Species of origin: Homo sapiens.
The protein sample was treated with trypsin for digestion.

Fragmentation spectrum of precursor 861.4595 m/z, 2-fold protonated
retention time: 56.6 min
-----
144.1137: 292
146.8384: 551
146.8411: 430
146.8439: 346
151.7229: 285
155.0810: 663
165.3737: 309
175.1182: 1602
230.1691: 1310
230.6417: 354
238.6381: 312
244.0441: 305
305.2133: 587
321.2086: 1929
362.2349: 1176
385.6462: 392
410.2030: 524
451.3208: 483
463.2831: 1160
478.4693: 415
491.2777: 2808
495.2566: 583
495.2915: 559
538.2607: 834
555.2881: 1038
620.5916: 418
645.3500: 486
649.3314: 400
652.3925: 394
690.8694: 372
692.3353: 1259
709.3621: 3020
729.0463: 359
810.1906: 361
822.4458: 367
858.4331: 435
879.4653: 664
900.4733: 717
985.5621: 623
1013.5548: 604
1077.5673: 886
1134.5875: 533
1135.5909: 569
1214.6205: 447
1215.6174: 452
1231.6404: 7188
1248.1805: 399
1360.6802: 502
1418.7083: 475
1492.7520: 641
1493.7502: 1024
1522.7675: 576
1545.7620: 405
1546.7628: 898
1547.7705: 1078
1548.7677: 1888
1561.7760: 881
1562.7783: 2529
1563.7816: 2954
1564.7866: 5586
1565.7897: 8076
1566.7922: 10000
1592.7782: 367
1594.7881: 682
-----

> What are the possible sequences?
[TMTpro]-GEPGPTGLPGPPGER
Posterior probability: 99%

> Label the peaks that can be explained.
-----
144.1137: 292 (?)
146.8384: 551 (?)
146.8411: 430 (?)
146.8439: 346 (?)
151.7229: 285 (?)
155.0810: 663 (?)
165.3737: 309 (?)
175.1182: 1602 (y1)
230.1691: 1310 (?)
230.6417: 354 (?)
238.6381: 312 (?)
244.0441: 305 (?)
305.2133: 587 (cleaved tag)
321.2086: 1929 (?)
362.2349: 1176 (b1)
385.6462: 392 (?)
410.2030: 524 (int. PGPTG)
451.3208: 483 (?)
463.2831: 1160 (a2)
478.4693: 415 (?)
491.2777: 2808 (b2)
495.2566: 583 (?)
495.2915: 559 (?)
538.2607: 834 (y5-NH3)
555.2881: 1038 (y5)
620.5916: 418 (?)
645.3500: 486 (b4)
649.3314: 400 (?)
652.3925: 394 (?)
690.8694: 372 (?)
692.3353: 1259 (y7-NH3)
709.3621: 3020 (y7)
729.0463: 359 (?)
810.1906: 361 (?)
822.4458: 367 (y8)
858.4331: 435 (?)
879.4653: 664 (y9)
900.4733: 717 (b7)
985.5621: 623 (a8)
1013.5548: 604 (b8)
1077.5673: 886 (y11)
1134.5875: 533 (y12)
1135.5909: 569 (y12 13C)
1214.6205: 447 (y13-NH3)
1215.6174: 452 (y13-NH3 13C)
1231.6404: 7188 (y13)
1248.1805: 399 (?)
1360.6802: 502 (y14)
1418.7083: 475 (?)
1492.7520: 641 (?)
1493.7502: 1024 (?)
1522.7675: 576 (?)
1545.7620: 405 (?)
1546.7628: 898 (?)
1547.7705: 1078 (?)
1548.7677: 1888 (?)
1561.7760: 881 (?)
1562.7783: 2529 (?)
1563.7816: 2954 (?)
1564.7866: 5586 (?)
1565.7897: 8076 (?)
1566.7922: 10000 (?)
1592.7782: 367 (?)
1594.7881: 682 (?)
-----

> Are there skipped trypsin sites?
It has none.

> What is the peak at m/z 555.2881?
m/z: 555.2881 | Ion: y5 | Description: the last 5 residues (PPGER), charge 1+

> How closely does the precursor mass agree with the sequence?
The error is -1.4 ppm, given a calculated m/z of 861.4607.